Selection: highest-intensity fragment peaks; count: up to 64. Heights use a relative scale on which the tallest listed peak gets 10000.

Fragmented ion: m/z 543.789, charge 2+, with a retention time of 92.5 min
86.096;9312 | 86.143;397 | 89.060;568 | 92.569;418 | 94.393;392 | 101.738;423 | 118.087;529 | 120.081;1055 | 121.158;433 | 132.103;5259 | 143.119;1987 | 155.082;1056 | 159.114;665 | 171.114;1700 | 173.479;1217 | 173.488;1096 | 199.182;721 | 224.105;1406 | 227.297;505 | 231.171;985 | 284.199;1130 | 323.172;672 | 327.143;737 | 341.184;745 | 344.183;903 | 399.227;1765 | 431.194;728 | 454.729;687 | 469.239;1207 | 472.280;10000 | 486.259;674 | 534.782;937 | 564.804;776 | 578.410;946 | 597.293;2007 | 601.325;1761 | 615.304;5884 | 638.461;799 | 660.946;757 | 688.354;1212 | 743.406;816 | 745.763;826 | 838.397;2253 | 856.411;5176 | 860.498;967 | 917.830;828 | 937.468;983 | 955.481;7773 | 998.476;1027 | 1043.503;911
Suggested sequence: GLLDSEPGSVL
Confidence: high
Modified residues: none | Formula: C47H79N11O18 | Monoisotopic mass: 1085.5605 Da | Matched intensity: 73% | Bond coverage: 7 of 10 | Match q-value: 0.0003 | Protein match: Very long chain fatty acid elongase 4 (ELOVL4, Q9GZR5) | Location: 2-12 | Protein's organism: Homo sapiens | Observed mass: 1085.563 Da | Residues the ladder does not order: G1-L2, P7-S9
Interpreted peaks:
mz,ion
132.103,y(1)
231.171,y(2)
472.280,y(5)
601.325,y(6)
688.354,y(7)
171.114,b(2)
284.199,b(3)
399.227,b(4)
486.259,b(5)
615.304,b(6)
856.411,b(9)
955.481,b(10)
597.293,b(6)-H2O
838.397,b(9)-H2O
937.468,b(10)-H2O
143.119,a(2)
534.782,precursor-H2O++
155.082,internal PG
341.184,internal PGSV
86.096,immonium L/I

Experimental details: The sample derives from Homo sapiens. Conditions of this sample: run type: fraction series; strain: SK-N-MC expressing HLA-A*02:01; material: cells; health: Ewing sarcoma; treatment: untreated; extract: HLA class I peptides (bb7.2 immunoprecipitation); fraction: 5. Data were acquired on peptides that had not been treated with a protease. MS/MS acquired on Orbitrap Fusion.